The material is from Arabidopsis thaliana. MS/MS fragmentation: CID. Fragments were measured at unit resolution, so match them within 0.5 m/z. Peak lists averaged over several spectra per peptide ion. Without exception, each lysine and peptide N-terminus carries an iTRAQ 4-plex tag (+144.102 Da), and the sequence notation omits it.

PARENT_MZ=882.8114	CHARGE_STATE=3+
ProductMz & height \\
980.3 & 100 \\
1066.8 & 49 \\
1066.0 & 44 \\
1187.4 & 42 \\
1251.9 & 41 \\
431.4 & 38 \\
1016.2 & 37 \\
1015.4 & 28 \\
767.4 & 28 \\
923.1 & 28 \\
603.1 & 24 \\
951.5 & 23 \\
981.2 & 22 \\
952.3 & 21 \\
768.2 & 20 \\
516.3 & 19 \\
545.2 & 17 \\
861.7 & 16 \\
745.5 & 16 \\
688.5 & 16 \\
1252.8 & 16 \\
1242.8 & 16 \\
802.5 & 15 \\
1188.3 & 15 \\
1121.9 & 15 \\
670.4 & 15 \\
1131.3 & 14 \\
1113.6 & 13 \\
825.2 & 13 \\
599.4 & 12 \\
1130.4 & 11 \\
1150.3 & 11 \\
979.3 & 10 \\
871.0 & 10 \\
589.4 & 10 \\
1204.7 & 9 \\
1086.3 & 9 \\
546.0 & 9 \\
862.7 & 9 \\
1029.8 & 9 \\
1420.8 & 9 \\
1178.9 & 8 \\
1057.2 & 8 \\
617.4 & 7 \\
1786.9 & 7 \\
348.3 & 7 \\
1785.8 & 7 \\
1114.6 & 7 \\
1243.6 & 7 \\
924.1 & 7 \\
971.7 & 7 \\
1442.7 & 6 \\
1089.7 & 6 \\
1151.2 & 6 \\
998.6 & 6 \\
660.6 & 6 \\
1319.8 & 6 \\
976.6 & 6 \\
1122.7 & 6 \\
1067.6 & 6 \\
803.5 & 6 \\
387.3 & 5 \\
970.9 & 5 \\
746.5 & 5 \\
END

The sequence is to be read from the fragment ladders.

The precursor, m/z 882.8114 with charge state 3+, has neutral mass 2645.412 Da.

With water plus a proton (19.018) as the starting point, the y ladder from the C-terminus reads:
y2 348.3: +329.3 = a gap that could be G + K(+144.10)
y4 589.4: +241.1 = a gap that could be L/I + Q
y5 861.7: +272.3 = K(+144.10)
y6 976.6: +114.9 = D
y7 1089.7: +113.1 = L/I
y8 1204.7: +115.0 = D
y9 1319.8: +115.1 = D
y10 1420.8: +101.0 = T
Step from the final y ion to the whole peptide (MH+): 1225.6 = an unassigned stretch

Take a proton (1.007) as the start and read the b series from the N-terminus:
b2 387.3: +386.3 = a gap that could be E + L/I, or N + Q, after taking off the terminal +144.10
b3 516.3: +129.0 = E
b4 617.4: +101.1 = T
b5 688.5: +71.1 = A
b6 745.5: +57.0 = G
b7 802.5: +57.0 = G
b9 998.6: +196.1 = a gap that could be P + V
b10 1113.6: +115.0 = D
b(n) 1442.7: +329.1 = a gap that could be G + K(+144.10)
b(n) 1785.8: +343.1 = a gap that could be A + K(+144.10)

Given the precursor mass, the b ion at 1113.6 and the y ion at 1420.8 break bonds that are 113.0 apart: L/I

From these steps alone: [386.3]ETAGG[196.1]DLTDDLDK[241.1][329.3]. L stands for leucine or isoleucine, which have the same mass.

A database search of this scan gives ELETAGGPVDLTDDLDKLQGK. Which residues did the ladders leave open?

386.3 = [iTRAQ4plex]-EL (calculated 386.229)
196.1 = PV (calculated 196.121)
241.1 = LQ (calculated 241.143)
329.3 = GK[iTRAQ4plex] (calculated 329.218)
Calculated mass 2645.413 Da; observed 2645.412 Da.

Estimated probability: 99%
Peak labels:
* 348.3 = y2
* 387.3 = b2
* 431.4 = y5++
* 516.3 = b3
* 589.4 = y4
* 599.4 = b4-H2O
* 603.1 = y8++
* 617.4 = b4
* 660.6 = y9++
* 670.4 = b5-H2O
* 688.5 = b5
* 745.5 = b6
* 746.5 = b6 isotope
* 767.4 = y11++
* 802.5 = b7
* 803.5 = b7 isotope
* 825.2 = y12++
* 861.7 = y5
* 862.7 = y5 isotope
* 923.1 = y14++
* 951.5 = y15++
* 976.6 = y6
* 980.3 = y16++
* 998.6 = b9
* 1015.4 = y17++
* 1029.8 = b17++
* 1057.2 = y18-H2O++
* 1066.0 = y18++
* 1086.3 = b18++
* 1089.7 = y7
* 1113.6 = b10
* 1114.6 = b10 isotope
* 1121.9 = y19-H2O++
* 1130.4 = y19++
* 1150.3 = b19++
* 1187.4 = y20++
* 1204.7 = y8
* 1319.8 = y9
* 1420.8 = y10
* 1442.7 = b13
* 1785.8 = b16
* 1786.9 = b16 isotope